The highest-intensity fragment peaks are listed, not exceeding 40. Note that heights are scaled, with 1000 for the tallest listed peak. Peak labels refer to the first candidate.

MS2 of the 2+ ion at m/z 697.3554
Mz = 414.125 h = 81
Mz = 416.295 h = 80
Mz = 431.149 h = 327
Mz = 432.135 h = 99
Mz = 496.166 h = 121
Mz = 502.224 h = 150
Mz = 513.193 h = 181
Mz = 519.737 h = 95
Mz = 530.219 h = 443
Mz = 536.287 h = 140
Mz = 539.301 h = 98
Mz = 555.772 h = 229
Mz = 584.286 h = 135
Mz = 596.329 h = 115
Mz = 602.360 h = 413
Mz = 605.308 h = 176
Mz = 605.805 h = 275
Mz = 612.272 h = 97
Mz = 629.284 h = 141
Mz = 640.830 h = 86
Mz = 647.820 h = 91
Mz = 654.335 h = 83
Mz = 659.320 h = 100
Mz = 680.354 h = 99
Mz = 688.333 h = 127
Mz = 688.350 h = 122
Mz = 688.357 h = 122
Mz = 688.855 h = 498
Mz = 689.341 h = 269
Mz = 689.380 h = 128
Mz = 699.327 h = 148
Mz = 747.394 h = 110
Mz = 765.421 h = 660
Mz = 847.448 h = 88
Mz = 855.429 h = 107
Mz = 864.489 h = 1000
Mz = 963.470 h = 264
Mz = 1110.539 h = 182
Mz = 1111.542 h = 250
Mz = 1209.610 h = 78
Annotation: y3 +IKR (416.295); y5 +AD (602.360); y6 +Y (765.421); y7 +V (864.489); y9^2 +NV (539.301); y10^2 +N (596.329); b4 (431.149); b5 +V (530.219); b6 +V (629.284); b4-NH3 (414.125); b5-NH3 (513.193); a5 (502.224); precursor-H2O^2 (688.350)
Suggested sequence: SDNNVVYADIKR (near certain)
Mods: none
Chemical formula: C59H96N18O21
Mass error: -2.5 ppm
Explained intensity: 48%
Bond coverage: 7 of 11
Precursor neutral mass: 1392.696 Da
Stretches of unproven order: S1-D2, A8-D9, I10-R12
Further peaks fit a co-eluting peptide: IAVFSENADTAKK, charge 2, m/z 697.36; its peaks: y7 (747.394); y9 (963.470); y10 (1110.539); y11 (1209.610)

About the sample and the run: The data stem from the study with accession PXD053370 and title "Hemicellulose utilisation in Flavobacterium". organism=Flavobacterium sp. F52. The sample: strain: DSM2064 (UW101); material: whole cells; medium: minimal A medium with glucose. The peptides result from digestion with trypsin. The data come from Orbitrap Fusion.